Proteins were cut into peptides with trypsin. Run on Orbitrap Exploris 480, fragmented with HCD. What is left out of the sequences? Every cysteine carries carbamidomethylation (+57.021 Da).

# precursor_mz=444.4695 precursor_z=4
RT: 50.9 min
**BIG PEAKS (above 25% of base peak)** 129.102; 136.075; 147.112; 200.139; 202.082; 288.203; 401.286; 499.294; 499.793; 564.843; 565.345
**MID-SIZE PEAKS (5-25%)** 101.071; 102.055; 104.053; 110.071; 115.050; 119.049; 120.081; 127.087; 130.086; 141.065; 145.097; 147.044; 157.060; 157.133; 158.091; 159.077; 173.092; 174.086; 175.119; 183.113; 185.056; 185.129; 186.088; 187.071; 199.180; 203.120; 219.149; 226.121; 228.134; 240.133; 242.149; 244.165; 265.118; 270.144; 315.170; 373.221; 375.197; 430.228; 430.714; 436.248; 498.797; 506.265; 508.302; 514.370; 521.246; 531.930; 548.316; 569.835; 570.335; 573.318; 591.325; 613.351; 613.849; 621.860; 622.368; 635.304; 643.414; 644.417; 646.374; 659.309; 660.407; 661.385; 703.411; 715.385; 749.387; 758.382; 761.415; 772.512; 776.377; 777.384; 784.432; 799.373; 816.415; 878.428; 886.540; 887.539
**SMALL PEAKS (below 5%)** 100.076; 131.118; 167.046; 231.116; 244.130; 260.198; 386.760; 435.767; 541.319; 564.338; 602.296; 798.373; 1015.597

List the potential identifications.
YEKVDVYEDKDMLK (99%)

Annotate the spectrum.
147.11 y1
260.20 y2
506.27 y4
749.39 y6
375.20 y6^2+
878.43 y7
521.25 y8^2+
635.30 b5
129.10 y1-H2O
130.09 y1-NH3
430.71 y7-H2O^2+
265.12 a2
102.06 imm E
104.05 imm M
136.08 imm Y
Apparently also in the isolation window: SNIQDKELILR/3 at m/z 443.59, with y1 175.12, b2 202.08, y2 288.20, y3 401.29, y4 514.37, y5 643.41, y7 886.54